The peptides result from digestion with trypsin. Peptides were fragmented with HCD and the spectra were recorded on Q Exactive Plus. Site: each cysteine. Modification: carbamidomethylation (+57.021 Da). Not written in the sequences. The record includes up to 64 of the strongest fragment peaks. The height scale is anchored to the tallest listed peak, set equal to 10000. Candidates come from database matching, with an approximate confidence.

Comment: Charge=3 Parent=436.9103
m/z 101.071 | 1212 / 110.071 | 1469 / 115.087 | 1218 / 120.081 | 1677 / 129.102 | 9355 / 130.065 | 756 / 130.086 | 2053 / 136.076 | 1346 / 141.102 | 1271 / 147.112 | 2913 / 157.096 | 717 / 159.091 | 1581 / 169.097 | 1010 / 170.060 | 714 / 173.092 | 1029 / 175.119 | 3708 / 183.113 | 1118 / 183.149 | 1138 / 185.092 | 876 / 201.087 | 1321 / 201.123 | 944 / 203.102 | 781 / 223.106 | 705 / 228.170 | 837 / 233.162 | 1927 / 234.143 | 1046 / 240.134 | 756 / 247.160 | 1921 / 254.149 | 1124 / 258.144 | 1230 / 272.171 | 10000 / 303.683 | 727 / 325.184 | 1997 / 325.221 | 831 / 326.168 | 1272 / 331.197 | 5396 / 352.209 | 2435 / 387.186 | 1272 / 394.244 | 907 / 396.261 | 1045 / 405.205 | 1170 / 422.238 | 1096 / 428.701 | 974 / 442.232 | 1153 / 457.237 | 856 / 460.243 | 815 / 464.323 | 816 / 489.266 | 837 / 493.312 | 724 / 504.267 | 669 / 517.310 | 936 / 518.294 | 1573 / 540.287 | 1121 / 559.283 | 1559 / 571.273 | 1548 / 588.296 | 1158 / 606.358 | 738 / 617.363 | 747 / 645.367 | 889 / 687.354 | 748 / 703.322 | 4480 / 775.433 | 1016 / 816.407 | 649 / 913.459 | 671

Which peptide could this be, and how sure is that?
VKPAPIDQEPSK, probability 0.99

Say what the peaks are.
imm Q (101.07), y1-H2O (129.10), y1-NH3 (130.09), y1 (147.11), y3-H2O(2+) (157.10), b2 (228.17), y2 (234.14), b5(2+) (247.16), b3 (325.22), internal PID (326.17), y3 (331.20), b7-H2O(2+) (352.21), internal KPAP (394.24), b4 (396.26), y4-H2O (442.23), y8(2+) (457.24), y4 (460.24), b5 (493.31), y5-NH3 (571.27), y5 (588.30), y6 (703.32), y7 (816.41), y8 (913.46)

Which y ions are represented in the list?
y1, y2, y3, y4, y5, y6, y7 and y8.

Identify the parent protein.
Serine--tRNA ligase, cytoplasmic (Sars1, P26638), residues 471 to 482.

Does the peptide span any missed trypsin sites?
No.

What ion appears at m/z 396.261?
Identity of m/z 396.261: b4 - the first 4 residues (VKPA), charge 1+.